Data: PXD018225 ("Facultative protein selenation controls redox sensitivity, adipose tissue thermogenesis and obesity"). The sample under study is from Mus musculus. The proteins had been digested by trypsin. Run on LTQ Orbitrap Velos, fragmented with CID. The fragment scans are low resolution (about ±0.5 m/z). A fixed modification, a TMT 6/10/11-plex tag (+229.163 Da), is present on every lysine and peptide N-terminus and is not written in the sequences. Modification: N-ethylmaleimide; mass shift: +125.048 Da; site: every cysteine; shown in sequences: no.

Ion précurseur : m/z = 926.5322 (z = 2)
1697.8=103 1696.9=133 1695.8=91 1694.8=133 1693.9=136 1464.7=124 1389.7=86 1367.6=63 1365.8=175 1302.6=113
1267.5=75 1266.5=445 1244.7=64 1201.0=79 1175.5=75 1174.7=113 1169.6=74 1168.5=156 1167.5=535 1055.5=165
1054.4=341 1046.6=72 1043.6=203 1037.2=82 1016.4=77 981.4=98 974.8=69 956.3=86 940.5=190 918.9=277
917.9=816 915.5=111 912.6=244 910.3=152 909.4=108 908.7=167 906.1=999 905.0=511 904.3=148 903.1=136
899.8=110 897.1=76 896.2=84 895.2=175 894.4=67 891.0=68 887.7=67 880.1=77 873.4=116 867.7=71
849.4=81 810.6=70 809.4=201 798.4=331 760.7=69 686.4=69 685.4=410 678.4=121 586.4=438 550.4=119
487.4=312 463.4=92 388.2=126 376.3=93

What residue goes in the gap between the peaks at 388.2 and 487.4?
The peaks are 99.2 apart, matching valine (V) with residue mass 99.1.

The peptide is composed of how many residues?
Peptide length = 13 residues.

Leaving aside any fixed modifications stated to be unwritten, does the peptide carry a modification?
Nope.

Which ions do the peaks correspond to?
376.3 = y1, 463.4 = y2, 550.4 = y3, 678.4 = y4, 809.4 = y5, 940.5 = y6, 1054.4 = y7, 1167.5 = y8, 1266.5 = y9, 1365.8 = y10, 1464.7 = y11, 388.2 = b2, 487.4 = b3, 586.4 = b4, 685.4 = b5, 798.4 = b6, 912.6 = b7, 1043.6 = b8, 1174.7 = b9, 1302.6 = b10, 1389.7 = b11, 894.4 = b7-H2O, 917.9 = parent-H2O++, 686.4 = b5 isotope, 810.6 = y5 isotope, 1055.5 = y7 isotope, 1168.5 = y8 isotope, 1175.5 = b9 isotope, 1267.5 = y9 isotope

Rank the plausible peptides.
GTVVVLNMMQSSK
Match confidence: 0.99
Competing matches: none

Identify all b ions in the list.
b2, b3, b4, b5, b6, b7, b8, b9, b10 and b11.

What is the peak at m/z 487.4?
The signal at m/z 487.4 is annotated b3: the first 3 residues (GTV), charge 1+.